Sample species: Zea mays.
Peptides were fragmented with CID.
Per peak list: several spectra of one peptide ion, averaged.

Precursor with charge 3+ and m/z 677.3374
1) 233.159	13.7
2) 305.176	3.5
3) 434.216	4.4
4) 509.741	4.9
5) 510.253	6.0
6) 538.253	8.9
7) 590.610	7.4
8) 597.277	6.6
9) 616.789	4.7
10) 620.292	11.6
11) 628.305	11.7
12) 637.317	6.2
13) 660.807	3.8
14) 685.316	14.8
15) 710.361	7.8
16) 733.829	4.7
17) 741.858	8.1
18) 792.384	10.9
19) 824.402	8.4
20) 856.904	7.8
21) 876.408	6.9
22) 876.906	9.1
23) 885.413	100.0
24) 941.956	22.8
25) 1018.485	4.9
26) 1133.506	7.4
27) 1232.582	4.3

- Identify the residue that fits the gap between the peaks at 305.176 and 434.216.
  The interval measures 129.040 and matches glutamate (E), residue mass 129.043.

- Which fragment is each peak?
  a_2 = 233.159, y_3 = 305.176, y_4 = 434.216, y_9²⁺ = 509.741, y_16³⁺ = 590.610, y_5 = 597.277, y_11²⁺ = 616.789, y_17³⁺ = 628.305, b_12²⁺ = 660.807, y_12²⁺ = 685.316, y_6 = 710.361, y_13²⁺ = 741.858, y_14²⁺ = 792.384, y_7 = 824.402, y_15²⁺ = 856.904, y_16-H2O²⁺ = 876.408, y_16-NH3²⁺ = 876.906, y_16²⁺ = 885.413, y_17²⁺ = 941.956, y_9 = 1018.485, y_10 = 1133.506, y_11 = 1232.582

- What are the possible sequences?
  FLGETIHVDGHNLYESAK - almost certain